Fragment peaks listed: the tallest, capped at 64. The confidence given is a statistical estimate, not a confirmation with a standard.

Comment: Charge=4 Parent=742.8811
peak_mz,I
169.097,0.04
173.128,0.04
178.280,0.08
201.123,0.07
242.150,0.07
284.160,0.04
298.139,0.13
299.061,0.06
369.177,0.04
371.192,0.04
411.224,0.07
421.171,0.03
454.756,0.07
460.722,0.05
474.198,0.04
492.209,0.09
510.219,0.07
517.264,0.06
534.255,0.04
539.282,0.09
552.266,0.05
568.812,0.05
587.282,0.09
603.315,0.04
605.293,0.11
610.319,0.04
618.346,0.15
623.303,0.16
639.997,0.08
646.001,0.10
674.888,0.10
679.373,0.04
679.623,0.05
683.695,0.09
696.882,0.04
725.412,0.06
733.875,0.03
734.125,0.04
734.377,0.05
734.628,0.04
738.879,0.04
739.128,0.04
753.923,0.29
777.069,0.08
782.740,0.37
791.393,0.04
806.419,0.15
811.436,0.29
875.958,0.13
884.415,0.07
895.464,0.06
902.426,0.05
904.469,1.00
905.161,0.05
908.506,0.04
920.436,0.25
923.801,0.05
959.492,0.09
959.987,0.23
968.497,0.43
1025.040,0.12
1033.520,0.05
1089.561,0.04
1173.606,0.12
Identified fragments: {"y7+": 908.506, "y7++": 454.756, "y9++": 568.812, "y10++": 618.346, "y11++": 674.888, "y12++": 725.412, "y13++": 753.923, "y14++": 811.436, "y15++": 875.958, "y16++": 904.469, "y16+++": 603.315, "y17++": 968.497, "y17+++": 646.001, "y18++": 1025.040, "y18+++": 683.695, "y19++": 1089.561, "y21++": 1173.606, "y21+++": 782.740, "y22+++": 806.419, "b2+": 201.123, "b5+": 552.266, "b6+": 623.303, "b8+": 791.393, "b9+": 920.436, "b10+": 1033.520, "y16-H2O++": 895.464, "y17-H2O++": 959.492, "y17-NH3++": 959.987, "b3-H2O+": 284.160, "b4-H2O+": 371.192, "b5-H2O+": 534.255, "b6-H2O+": 605.293, "b9-H2O+": 902.426, "a2+": 173.128, "internal AP": 169.097, "internal IQ": 242.150, "internal PAE": 298.139, "internal APAE": 369.177, "internal PAEI": 411.224, "internal PAEIQ": 539.282}
Putative peptide: ISTSYAPAEIQGEDGTIVIDTIHRPER
Certainty: secure, 99%
Alternative assignments: -
Modifications: none | Calculated monoisotopic mass: 2967.4938 Da | Error: +0.5 ppm | Intensity explained: 80% | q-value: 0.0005 | From protein: scyllo-inositol 2-dehydrogenase (NADP(+)) IolU (iolU, O05265) | Neutral mass: 2967.495 Da | Residues whose order the peaks leave open: I1-S2, T3-Y5, P7-A8, I19-D20, T21-R27

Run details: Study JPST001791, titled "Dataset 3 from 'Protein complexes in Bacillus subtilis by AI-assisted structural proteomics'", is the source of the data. The specimen is from Bacillus subtilis subsp. subtilis str. 168. Sample details: strain: 168; material: cells, soluble proteome; treatment: in-cell crosslinking with DSSO; extract: crosslinked peptides enriched by cation exchange and size exclusion chromatography. Proteolysis was carried out with trypsin. The peptides were measured on Orbitrap Fusion Lumos.